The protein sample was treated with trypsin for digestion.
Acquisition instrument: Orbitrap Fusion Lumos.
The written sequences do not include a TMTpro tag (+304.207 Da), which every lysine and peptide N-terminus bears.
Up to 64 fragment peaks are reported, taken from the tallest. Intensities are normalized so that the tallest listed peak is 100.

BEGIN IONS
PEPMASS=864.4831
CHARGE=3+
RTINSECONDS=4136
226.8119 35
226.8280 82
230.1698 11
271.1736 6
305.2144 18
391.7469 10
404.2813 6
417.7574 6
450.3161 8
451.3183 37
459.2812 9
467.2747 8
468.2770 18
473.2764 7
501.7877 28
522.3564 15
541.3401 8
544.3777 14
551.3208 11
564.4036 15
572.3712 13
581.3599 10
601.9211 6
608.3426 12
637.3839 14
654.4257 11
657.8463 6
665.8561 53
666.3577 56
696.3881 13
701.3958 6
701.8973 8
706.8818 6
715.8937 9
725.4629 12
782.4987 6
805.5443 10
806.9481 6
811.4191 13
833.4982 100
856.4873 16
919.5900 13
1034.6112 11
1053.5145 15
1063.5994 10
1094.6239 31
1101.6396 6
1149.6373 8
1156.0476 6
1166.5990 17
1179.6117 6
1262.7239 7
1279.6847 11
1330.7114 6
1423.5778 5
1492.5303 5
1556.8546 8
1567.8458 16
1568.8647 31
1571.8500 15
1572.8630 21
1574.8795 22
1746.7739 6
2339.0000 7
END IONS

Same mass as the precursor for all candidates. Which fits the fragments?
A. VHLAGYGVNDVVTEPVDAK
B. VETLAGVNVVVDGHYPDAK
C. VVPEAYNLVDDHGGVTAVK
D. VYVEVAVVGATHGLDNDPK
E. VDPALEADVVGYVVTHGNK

Final answer: A, VHLAGYGVNDVVTEPVDAK. Series b and y, matched ions: 18 for A, 4 for B, 3 for C, 2 for D and 2 for E.

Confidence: 0.99
Interpreted peaks: 271.1736 = b2 2+, 305.2144 = cleaved tag, 391.7469 = b5 2+, 404.2813 = b1, 451.3183 = y1, 473.2764 = b6 2+, 501.7877 = b7 2+, 522.3564 = y2, 541.3401 = b2, 551.3208 = b8 2+, 608.3426 = b9 2+, 637.3839 = y3, 654.4257 = b3, 665.8561 = b10 2+, 666.3577 = b10 2+ 13C, 706.8818 = b11-NH3 2+, 725.4629 = b4, 833.4982 = y5, 1063.5994 = y7, 1101.6396 = b8, 1330.7114 = b10, 1571.8500 = y12-H2O, 1572.8630 = y12-H2O 13C